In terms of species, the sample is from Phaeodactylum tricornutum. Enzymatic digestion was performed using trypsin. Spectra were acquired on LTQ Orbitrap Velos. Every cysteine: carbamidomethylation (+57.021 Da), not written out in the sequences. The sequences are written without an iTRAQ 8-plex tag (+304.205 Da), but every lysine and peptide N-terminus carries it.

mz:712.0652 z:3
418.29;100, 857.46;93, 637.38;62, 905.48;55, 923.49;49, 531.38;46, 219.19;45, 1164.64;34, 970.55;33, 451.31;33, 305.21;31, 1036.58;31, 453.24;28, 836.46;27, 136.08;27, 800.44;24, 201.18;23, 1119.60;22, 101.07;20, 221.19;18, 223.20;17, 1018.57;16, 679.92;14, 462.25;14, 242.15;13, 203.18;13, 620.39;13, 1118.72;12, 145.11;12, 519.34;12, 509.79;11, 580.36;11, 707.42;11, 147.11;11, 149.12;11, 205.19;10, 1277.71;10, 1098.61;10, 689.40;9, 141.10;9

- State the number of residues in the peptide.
  Residues: 14.

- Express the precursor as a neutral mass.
  2133.174 Da [(m/z − 1.00728) × 3].

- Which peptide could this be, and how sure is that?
  LTTSESLQLGYGKE
Probability: 0.99
Close rivals: nothing close

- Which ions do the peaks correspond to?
  b1 418.29, y5 857.46, y3 637.38, b6-18 905.48, b6 923.49, b8 1164.64, y6 970.55, tag ion 305.21, b7 1036.58, b5 836.46, immonium Y 136.08, y4 800.44, immonium Q 101.07, b7-18 1018.57, internal LQ 242.15, b3 620.39, b2 519.34, y2 580.36, b4 707.42, b9 1277.71, y7 1098.61, b4-18 689.40